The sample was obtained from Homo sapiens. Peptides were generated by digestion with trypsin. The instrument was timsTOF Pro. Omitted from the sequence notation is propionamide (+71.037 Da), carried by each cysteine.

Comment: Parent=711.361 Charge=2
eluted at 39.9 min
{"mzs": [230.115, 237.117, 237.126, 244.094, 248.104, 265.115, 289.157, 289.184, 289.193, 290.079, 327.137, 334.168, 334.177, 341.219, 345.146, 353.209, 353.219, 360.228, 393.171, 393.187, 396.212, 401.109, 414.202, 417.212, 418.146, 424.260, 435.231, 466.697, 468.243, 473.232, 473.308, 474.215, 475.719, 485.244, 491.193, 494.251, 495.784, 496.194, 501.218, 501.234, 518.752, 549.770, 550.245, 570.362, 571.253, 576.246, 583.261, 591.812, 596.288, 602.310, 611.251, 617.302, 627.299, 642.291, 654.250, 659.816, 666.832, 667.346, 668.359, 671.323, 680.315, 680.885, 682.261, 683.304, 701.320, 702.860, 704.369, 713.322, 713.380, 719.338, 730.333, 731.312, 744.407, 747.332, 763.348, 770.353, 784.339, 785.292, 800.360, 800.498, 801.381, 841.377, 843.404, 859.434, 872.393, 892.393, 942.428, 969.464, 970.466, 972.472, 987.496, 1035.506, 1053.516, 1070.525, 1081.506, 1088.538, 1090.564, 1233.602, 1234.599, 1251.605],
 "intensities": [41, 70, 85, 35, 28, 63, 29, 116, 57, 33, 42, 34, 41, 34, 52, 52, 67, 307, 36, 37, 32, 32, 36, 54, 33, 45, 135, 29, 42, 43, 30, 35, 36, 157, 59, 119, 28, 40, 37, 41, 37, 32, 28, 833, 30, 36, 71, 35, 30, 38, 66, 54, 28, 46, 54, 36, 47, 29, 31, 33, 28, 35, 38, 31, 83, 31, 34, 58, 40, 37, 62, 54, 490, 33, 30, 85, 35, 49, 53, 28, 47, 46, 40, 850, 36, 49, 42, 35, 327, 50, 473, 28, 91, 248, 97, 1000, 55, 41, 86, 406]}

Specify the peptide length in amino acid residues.
Residues: 13.

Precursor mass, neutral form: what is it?
Neutral mass: 1420.707 Da; formula: (m/z − 1.00728) × 2.

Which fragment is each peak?
289.18 is y3 +AAK; 360.23 is y4 +A; 473.31 is y5 +L; 570.36 is y6 +P; 744.41 is y7 +C; 859.43 is y8 +D; 987.50 is y9 +Q; 494.25 is y9^2; 1088.54 is y10 +T; 1251.61 is y11 +Y; 334.18 is b3 +AVY; 970.47 is y9-17; 485.24 is y9-18^2; 1070.53 is y10-18; 1233.60 is y11-18; 617.30 is y11-18^2; 666.83 is y12-18^2; 417.21 is b4-18; 230.12 is TQ internal; 244.09 is QD internal; 290.08 is DC internal; 353.22 is PLAA internal

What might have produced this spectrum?
AVYTQDCPLAAAK
Confidence: confident, 99%
Close rivals: nothing close

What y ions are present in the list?
y3, y4, y5, y6, y7, y8, y9, y10 and y11.

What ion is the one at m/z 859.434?
The signal at m/z 859.434 is annotated y8: the last 8 residues (DCPLAAAK), charge 1+.

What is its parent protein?
Alanine--tRNA ligase, cytoplasmic (AARS1, P49588), residues 665 to 677.

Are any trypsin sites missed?
No.